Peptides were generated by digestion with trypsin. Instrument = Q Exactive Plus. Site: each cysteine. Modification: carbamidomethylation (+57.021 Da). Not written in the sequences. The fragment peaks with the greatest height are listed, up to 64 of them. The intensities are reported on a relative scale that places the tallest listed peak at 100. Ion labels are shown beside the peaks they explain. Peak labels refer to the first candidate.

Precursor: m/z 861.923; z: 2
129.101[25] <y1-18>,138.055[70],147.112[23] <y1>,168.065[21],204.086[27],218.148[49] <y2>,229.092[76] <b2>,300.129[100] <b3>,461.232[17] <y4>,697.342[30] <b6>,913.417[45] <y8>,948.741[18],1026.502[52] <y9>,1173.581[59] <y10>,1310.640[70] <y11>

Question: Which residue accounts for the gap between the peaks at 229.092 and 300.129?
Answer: They sit 71.037 apart, and that matches alanine (A) (residue mass 71.037).

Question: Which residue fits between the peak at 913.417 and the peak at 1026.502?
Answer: The two peaks differ by 113.085; this matches leucine or isoleucine (L/I), residue mass 113.084.

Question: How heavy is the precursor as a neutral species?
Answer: Neutral mass: 1721.831 Da; formula: (m/z − 1.00728) × 2.

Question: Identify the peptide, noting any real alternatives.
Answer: NNALHFLTTSYNEAK
ID confidence: high, 99%

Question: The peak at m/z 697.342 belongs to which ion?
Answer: mz=697.342; ion=b6; description=the first 6 residues (NNALHF), charge 1+